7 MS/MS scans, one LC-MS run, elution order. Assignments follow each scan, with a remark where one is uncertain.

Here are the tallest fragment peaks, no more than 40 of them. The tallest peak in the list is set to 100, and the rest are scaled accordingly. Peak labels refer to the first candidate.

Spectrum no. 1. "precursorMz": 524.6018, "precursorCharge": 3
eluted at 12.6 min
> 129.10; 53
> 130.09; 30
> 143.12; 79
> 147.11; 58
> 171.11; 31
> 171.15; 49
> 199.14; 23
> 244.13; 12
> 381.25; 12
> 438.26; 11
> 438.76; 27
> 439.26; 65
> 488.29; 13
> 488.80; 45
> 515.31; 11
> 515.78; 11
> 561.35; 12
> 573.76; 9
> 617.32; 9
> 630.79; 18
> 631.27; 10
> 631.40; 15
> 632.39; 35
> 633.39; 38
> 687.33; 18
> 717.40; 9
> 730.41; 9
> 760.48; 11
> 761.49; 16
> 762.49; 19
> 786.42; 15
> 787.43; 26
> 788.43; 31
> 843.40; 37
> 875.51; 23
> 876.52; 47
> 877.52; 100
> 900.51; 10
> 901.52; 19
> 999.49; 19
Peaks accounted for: 129.10 is y1-H2O+, 130.09 is y1-NH3+, 147.11 is y1+, 171.15 is a2+, 199.14 is b2+, 573.76 is y11++, 630.79 is y12++, 687.33 is y13++, 786.42 is b8+, 843.40 is y8+, 999.49 is y10+
Proposed peptide: VVINM[+15.9949]GVGEATHNSK
ID confidence: 99%
Modifications: oxidation on M5 | Theoretical neutral mass: 1570.7773 Da | Measured neutral mass: 1570.784 Da | Order not fixed by the main ion series: G6-V7, E9-S14

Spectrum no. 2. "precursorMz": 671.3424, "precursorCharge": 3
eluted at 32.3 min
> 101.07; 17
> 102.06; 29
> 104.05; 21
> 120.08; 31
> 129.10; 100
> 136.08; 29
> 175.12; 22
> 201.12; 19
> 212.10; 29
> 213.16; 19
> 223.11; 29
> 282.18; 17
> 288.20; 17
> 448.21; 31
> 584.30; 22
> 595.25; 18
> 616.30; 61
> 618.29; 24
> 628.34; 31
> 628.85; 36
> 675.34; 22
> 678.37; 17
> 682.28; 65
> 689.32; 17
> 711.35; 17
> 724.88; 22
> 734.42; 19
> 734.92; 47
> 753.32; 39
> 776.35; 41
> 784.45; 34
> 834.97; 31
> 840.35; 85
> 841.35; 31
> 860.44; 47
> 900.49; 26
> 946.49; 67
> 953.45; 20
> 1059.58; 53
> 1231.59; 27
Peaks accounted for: 102.06 is imm E, 104.05 is imm M, 448.21 is y4+, 595.25 is y5+, 618.29 is y6-CH4SO+, 682.28 is y6+, 689.32 is y7-CH4SO+, 753.32 is y7+, 776.35 is y8-CH4SO+, 840.35 is y8+, 946.49 is b8+, 953.45 is y9+, 1059.58 is b9+
Proposed peptide: IKVM[+15.9949]EISELLSASM[+15.9949]GRES
ID confidence: 90%
Modifications: oxidation on M4 and oxidation on M14 | Theoretical neutral mass: 2010.9966 Da | Measured neutral mass: 2011.005 Da | Order not fixed by the main ion series: I1-E8, G15-S18

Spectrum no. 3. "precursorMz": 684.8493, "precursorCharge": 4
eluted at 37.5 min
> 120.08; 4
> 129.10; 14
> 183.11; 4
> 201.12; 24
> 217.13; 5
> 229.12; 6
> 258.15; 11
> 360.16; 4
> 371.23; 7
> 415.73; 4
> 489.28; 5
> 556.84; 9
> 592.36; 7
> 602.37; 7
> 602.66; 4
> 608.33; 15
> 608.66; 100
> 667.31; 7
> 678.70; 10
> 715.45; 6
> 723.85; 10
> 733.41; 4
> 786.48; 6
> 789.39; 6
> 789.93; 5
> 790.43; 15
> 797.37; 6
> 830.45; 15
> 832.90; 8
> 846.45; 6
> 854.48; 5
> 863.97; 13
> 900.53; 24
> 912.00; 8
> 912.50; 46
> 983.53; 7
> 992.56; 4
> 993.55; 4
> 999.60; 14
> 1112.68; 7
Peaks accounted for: 120.08 is imm F, 183.11 is b2-NH3+, 415.73 is y7++, 667.31 is b13++, 723.85 is b14++, 733.41 is y6+, 797.37 is b15++, 830.45 is y7+, 832.90 is b16++
Proposed peptide: AKGGTEVHFGEYGLM[+15.9949]ALEPAWITSR
ID confidence: 90%
Modifications: oxidation on M15 | Theoretical neutral mass: 2735.3377 Da | Measured neutral mass: 2735.368 Da | Order not fixed by the main ion series: A1-G13, L17-E18, A20-R25

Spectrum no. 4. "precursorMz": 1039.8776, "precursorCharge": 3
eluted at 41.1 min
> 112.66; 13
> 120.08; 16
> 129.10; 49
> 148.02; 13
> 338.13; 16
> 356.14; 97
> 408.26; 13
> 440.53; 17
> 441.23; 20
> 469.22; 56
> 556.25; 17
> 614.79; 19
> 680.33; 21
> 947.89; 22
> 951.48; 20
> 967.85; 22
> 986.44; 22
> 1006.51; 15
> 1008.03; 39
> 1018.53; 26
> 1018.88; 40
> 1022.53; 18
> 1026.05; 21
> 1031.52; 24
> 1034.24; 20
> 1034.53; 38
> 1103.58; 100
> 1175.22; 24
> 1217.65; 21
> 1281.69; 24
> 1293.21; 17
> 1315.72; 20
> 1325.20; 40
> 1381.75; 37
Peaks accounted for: 120.08 is imm F, 129.10 is y1-H2O+, 338.13 is b3-H2O+, 356.14 is b3+, 441.23 is a4+, 469.22 is b4+, 556.25 is b5+, 614.79 is b13++, 680.33 is y6+, 951.48 is b19++, 986.44 is b11+, 1006.51 is y10+, 1008.03 is b20++, 1103.58 is y11+, 1281.69 is y26++, 1315.72 is y13+, 1325.20 is y27++, 1381.75 is y28++
Proposed peptide: MSHISTGGGASLEFLEGKVLPGVAVLM[+15.9949]DTGK
ID confidence: 90%
Modifications: oxidation on M27 | Theoretical neutral mass: 3116.5886 Da | Measured neutral mass: 3116.611 Da | Order not fixed by the main ion series: M1-H3, T6-S11, L12-E13, F14-K18, G22-V25, L26-K31

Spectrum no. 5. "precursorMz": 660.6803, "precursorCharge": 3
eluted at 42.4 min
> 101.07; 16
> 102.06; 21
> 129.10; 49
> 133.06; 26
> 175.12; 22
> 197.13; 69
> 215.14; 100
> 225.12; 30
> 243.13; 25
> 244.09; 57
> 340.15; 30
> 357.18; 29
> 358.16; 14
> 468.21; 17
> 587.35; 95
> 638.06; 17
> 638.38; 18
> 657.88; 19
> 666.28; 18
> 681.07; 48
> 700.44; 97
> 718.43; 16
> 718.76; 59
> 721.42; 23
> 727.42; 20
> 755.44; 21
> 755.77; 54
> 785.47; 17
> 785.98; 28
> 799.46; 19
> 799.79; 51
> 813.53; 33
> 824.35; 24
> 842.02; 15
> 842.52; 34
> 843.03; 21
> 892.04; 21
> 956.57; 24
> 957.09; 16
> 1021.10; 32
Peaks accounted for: 102.06 is imm E, 657.88 is b12++, 666.28 is y6+, 824.35 is y8+
Proposed peptide: IKVMEISELLSASMGRES
ID confidence: 60%
Measured neutral mass: 1979.019 Da

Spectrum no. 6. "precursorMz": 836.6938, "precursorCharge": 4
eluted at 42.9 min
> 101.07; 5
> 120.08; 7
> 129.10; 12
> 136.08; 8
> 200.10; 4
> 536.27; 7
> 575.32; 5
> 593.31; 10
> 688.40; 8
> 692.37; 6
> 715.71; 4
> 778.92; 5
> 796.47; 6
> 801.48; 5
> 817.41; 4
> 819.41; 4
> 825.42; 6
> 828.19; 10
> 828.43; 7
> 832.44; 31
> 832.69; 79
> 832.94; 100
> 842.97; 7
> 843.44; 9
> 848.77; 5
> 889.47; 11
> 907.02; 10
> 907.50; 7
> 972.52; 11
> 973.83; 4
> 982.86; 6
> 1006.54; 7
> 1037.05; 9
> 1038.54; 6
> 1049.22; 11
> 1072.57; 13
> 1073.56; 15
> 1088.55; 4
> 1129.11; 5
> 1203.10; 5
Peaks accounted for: 101.07 is imm Q, 129.10 is y1-H2O+, 136.08 is imm Y, 536.27 is b9++, 575.32 is y5+, 688.40 is y6+, 778.92 is y14++, 801.48 is y7+, 832.44 is p-NH3++++, 832.69 is p-NH3++++ 13C, 832.94 is p-NH3++++ 13C2, 842.97 is y15++, 907.02 is y16++
Proposed peptide: [-17.0265]-QAEALRQQYLAEM[+15.9949]QKAREEAQAIIQQATK
ID confidence: 90%
Modifications: cyclisation to pyroglutamate on the N-terminus and oxidation on M13 | Theoretical neutral mass: 3342.6990 Da | Measured neutral mass: 3342.746 Da | Order not fixed by the main ion series: Q1-Y9, L10-M13, A16-A22, Q25-K29

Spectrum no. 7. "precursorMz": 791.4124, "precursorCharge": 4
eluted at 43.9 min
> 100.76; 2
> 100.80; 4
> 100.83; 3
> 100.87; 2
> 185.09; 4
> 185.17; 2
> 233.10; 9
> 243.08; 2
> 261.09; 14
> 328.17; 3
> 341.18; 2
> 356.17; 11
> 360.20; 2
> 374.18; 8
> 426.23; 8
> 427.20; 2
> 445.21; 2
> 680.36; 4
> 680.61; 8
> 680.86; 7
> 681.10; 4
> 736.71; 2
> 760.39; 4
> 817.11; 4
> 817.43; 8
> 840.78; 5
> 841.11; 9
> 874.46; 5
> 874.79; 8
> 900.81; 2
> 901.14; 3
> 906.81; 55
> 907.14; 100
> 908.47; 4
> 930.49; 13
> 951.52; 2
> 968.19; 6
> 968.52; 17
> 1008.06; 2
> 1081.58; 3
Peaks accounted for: 233.10 is a2+, 243.08 is b2-H2O+, 261.09 is b2+, 341.18 is APTA internal, 356.17 is b3-H2O+, 374.18 is b3+, 426.23 is y8++, 427.20 is b4-H2O+, 445.21 is b4+, 736.71 is y21+++, 760.39 is y22+++, 817.11 is y24+++, 840.78 is y25+++, 841.11 is y25+++ 13C, 874.46 is y26+++, 874.79 is y26+++ 13C, 906.81 is y27+++, 907.14 is y27+++ 13C, 930.49 is y28+++, 968.19 is y29+++, 968.52 is y29+++ 13C
Proposed peptide: EMLAPTAAVAGMGLDRDVALLTDGRFSGATR
ID confidence: 90%
Modifications: none | Theoretical neutral mass: 3161.5962 Da | Measured neutral mass: 3161.620 Da | Order not fixed by the main ion series: E1-M2, A8-V9, G11-D23, G24-R31

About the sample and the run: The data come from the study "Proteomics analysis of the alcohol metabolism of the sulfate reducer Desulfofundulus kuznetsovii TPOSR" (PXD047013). The sample derives from Desulfofundulus sp. TPOSR. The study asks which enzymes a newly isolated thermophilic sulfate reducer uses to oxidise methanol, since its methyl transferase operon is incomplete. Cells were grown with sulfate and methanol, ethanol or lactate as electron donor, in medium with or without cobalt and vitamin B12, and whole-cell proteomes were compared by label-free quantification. The sample: strain: TPOSR (DSM 110707); genome: GCF_011393055.1; material: cells; treatment: lactate (20 mM) as electron donor; time: mid-exponential phase. Proteins were cut into peptides with trypsin. Instrument: Orbitrap Exploris 480 (fragmentation by HCD).